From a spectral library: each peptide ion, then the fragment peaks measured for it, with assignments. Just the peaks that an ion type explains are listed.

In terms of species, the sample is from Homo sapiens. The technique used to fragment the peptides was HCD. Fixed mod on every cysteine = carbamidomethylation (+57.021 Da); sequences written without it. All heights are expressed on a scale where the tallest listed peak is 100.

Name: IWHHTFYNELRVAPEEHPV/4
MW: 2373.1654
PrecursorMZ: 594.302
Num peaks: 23
102.056 5 immonium E
110.072 79 immonium H
120.081 15 immonium F
136.076 18 immonium Y
159.092 16 immonium W
197.129 15 y2-H2O
215.139 100 y2
239.114 5 HT internal
267.109 6 EH internal
272.176 11 a2
275.125 15 HH internal
324.146 23 WH internal
437.230 8 b3
461.206 4 WHH internal
573.819 6 y10^2
692.342 7 y17^3
695.358 4 y12^2
707.335 4 y6
754.365 5 y18^3
776.894 5 y13^2
778.376 5 y7
900.949 5 y15^2
969.485 6 y16^2
Confidence in the match: 99%

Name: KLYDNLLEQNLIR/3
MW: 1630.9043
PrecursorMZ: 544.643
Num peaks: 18
136.076 100 immonium Y
175.119 61 y1
271.176 10 y2-NH3
288.202 46 y2
401.286 25 y3
498.303 7 y4-NH3
506.222 12 LYDN internal
515.327 43 y4
520.276 7 b4
617.293 62 b5-NH3
626.366 29 y5-NH3
634.318 35 b5
643.390 86 y5
730.378 32 b6-NH3
747.402 63 b6
754.424 25 y6-H2O
772.429 89 y6
885.518 22 y7
Confidence in the match: 99%

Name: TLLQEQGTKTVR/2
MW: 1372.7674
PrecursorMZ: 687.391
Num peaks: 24
101.070 10 immonium Q
175.118 16 y1
187.144 99 a2
215.139 100 b2
242.149 13 LQ internal
274.187 3 y2
328.221 18 b3
371.192 7 LQE internal
375.236 9 y3
386.166 4 QEQ internal
456.283 9 b4
580.322 11 y10^2
585.327 9 b5
604.379 7 y5
661.397 34 y6
789.456 46 y7
900.498 3 y8-H2O
901.484 7 y8-NH3
918.499 82 y8
1029.525 19 y9-NH3
1046.556 82 y9
1142.620 6 y10-NH3
1143.631 7 y10-NH3 13C
1159.641 67 y10
Confidence in the match: 99%

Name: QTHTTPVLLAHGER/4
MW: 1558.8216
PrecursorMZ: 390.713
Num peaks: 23
110.072 64 immonium H
169.134 64 PV-CO internal
175.119 52 y1
185.165 20 VL-CO internal
197.129 50 PV internal
199.181 44 LL-CO internal
209.104 19 AH internal
213.160 15 VL internal
221.103 13 TH-H2O internal
227.175 24 LL internal
239.115 12 TH internal
249.625 69 y4^2
310.213 22 PVL internal
341.684 32 y6^2
350.144 20 b3-NH3
361.183 100 y3
398.228 43 y7^2
447.761 13 y8^2
451.194 15 b4-NH3
498.242 79 y4
552.242 35 b5-NH3
682.363 75 y6
795.446 53 y7
Confidence in the match: 99%